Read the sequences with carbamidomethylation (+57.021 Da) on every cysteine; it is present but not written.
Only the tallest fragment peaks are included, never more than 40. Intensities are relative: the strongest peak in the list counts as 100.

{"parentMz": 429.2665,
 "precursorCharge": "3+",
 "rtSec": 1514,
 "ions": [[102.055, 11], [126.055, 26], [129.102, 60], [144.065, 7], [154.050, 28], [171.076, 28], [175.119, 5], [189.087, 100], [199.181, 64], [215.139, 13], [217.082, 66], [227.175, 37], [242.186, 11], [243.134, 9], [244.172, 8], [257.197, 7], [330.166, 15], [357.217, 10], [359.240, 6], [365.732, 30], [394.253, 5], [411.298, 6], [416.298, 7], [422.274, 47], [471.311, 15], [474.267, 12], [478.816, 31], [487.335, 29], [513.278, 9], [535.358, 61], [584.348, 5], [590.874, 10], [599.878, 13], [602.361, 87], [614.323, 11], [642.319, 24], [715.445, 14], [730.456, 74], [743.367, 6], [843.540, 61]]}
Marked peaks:
immonium E	102.055
y1-H2O	129.102
a2	189.087
internal LI-CO	199.181
internal EL-CO	215.139
b2	217.082
internal LI	227.175
internal IK	242.186
internal EL	243.134
y4²⁺	244.172
b3	330.166
y6-NH3²⁺	357.217
y6²⁺	365.732
y3	416.298
y7²⁺	422.274
y8²⁺	478.816
y4	487.335
y9²⁺	535.358
y5-H2O	584.348
y10-H2O²⁺	590.874
y10²⁺	599.878
y5	602.361
y6	730.456
y7	843.540
Proposed peptide: SELIIKDALRK, probability 0.99
Modifications: none
Formula: C57H104N16O17
Theoretical neutral mass: 1284.7765 Da
Mass error: +0.9 ppm
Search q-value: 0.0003
Protein's organism: Homo sapiens
Neutral mass: 1284.778 Da
Order not shown by the fragments: L9-K11

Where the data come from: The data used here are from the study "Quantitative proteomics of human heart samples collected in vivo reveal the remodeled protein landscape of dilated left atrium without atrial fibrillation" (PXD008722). Sample organism: Homo sapiens. Proteins were cut into peptides with trypsin. MS2 spectra: HCD, acquired on Q Exactive.